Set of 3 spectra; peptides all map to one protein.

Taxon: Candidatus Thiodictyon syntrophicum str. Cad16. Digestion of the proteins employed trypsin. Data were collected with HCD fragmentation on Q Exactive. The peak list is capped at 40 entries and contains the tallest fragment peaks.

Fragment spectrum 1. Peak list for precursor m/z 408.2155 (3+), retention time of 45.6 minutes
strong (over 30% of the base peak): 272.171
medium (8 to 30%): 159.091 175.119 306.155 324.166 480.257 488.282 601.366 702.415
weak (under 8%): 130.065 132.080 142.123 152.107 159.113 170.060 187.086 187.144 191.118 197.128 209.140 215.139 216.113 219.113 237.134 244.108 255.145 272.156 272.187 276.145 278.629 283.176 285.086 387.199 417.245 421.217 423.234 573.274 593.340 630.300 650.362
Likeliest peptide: SVHVGLGWDPR
Reliability: confident, 99%
Fragment assignments: 272.171 -> y2, 159.091 -> immonium W, 175.119 -> y1, 324.166 -> b3, 480.257 -> b5, 306.155 -> b3-H2O, 216.113 -> GW-CO internal, 237.134 -> VH internal, 387.199 -> y3, 278.629 -> y4-NH3(2+), 159.113 -> a2, 423.234 -> b4, 244.108 -> GW internal, 255.145 -> y2-NH3, 630.300 -> y5, 209.140 -> VH-CO internal, 650.362 -> b7, 593.340 -> b6, 573.274 -> y4
Probably mixed in: LTLALER [z=2] - 215.139 -> b2, 417.245 -> y3, 488.282 -> y4, 601.366 -> y5, 702.415 -> y6

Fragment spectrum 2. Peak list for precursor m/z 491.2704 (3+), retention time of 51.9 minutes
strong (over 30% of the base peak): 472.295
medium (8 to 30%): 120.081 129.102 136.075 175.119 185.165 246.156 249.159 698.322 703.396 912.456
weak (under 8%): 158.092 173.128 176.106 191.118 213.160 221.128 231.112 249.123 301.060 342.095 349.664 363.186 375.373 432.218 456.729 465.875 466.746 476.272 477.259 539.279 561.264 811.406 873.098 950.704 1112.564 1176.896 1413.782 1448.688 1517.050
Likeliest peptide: IVFTVTIHEADAR
Reliability: confident, 99%
Fragment assignments: 246.156 -> y2, 185.165 -> a2, 120.081 -> immonium F, 698.322 -> y6, 912.456 -> y8, 175.119 -> y1, 811.406 -> y7, 349.664 -> y6(2+), 1112.564 -> y10, 213.160 -> b2, 456.729 -> y8(2+), 561.264 -> y5, 158.092 -> y1-NH3, 432.218 -> y4

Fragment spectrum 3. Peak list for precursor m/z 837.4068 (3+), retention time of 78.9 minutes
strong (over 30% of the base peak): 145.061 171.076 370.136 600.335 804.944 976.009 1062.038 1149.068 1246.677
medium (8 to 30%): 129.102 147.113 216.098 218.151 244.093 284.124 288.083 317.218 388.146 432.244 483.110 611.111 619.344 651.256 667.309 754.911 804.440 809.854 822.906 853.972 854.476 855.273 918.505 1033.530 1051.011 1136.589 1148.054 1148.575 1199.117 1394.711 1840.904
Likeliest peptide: SGAGDGDDEVVYVYLDRVPADVAK
Reliability: confident, 99%
Fragment assignments: 145.061 -> b2, 600.335 -> y6, 1062.038 -> y19(2+), 976.009 -> y17(2+), 1246.677 -> y11, 370.136 -> b5-H2O, 754.911 -> y13(2+), 804.440 -> y14(2+), 244.093 -> AGD internal, 1033.530 -> y18(2+), 388.146 -> b5, 1148.054 -> y21(2+), 284.124 -> PAD internal, 216.098 -> b3, 317.218 -> y3, 218.151 -> y2, 854.476 -> y15(2+) 13C, 918.505 -> y16(2+), 147.113 -> y1, 129.102 -> y1-H2O, 853.972 -> y15(2+), 288.083 -> DGD internal, 432.244 -> y4

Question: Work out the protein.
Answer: Chemical-damaging agent resistance protein C (THSYN_05185, A0A2K8U497).

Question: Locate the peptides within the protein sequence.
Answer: SVHVGLGWDPR (22-32), SGAGDGDDEVVYVYLDRVPADVAK (81-104), IVFTVTIHEADAR (105-117).

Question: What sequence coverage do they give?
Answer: The peptides include 48 of the 191 residues of the protein (25%).